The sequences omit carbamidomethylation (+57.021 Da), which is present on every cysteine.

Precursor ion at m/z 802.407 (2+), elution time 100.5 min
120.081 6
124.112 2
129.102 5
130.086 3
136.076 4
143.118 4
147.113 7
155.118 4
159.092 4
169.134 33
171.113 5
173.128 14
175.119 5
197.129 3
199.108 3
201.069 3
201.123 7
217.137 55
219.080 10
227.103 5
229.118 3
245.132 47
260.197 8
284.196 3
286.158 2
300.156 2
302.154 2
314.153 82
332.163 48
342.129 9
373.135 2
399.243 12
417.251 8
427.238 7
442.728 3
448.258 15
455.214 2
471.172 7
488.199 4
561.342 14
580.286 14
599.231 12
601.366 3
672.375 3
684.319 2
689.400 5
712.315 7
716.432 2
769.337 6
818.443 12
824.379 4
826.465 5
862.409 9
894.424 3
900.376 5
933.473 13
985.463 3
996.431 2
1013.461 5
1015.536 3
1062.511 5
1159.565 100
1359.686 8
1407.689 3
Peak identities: 147.113 -> y1 +K; 260.197 -> y2 +L; 448.258 -> y4 +GM; 561.342 -> y5 +I; 689.400 -> y6 +Q; 818.443 -> y7 +E; 933.473 -> y8 +D; 1062.511 -> y9 +E; 1159.565 -> y10 +P; 580.286 -> y10^2; 1359.686 -> y12 +SI; 245.132 -> b2 +IM; 332.163 -> b3 +S; 129.102 -> y1-H2O; 130.086 -> y1-NH3; 672.375 -> y6-NH3; 314.153 -> b3-H2O; 427.238 -> b4-H2O; 217.137 -> a2; 143.118 -> int(IG-CO); 171.113 -> int(IG); 173.128 -> int(SI-CO); 199.108 -> int(PE-CO); 201.069 -> int(MS-H2O); 201.123 -> int(SI); 219.080 -> int(MS); 227.103 -> int(PE); 302.154 -> int(IGM); 342.129 -> int(PED); 373.135 -> int(DEQ); 455.214 -> int(IPED); 471.172 -> int(PEDE); 599.231 -> int(PEDEQ); 712.315 -> int(PEDEQI)
Hits: {"IMSIPEDEQIGMLK": "99%"}
Molecular formula: C69H118N16O23S2
Calculated mass: 1602.7997 Da
Backbone bonds with an ion: 11 of 13
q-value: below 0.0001
Measured neutral mass: 1602.799 Da
Order taken from the database: I1-M2, G11-M12

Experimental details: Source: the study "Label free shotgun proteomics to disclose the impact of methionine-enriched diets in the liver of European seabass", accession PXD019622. The sample is from Dicentrarchus labrax. Conditions of this sample: material: liver; time: 85 days of feeding. Peptides were generated by digestion with trypsin. Tandem mass spectra were obtained on Q Exactive.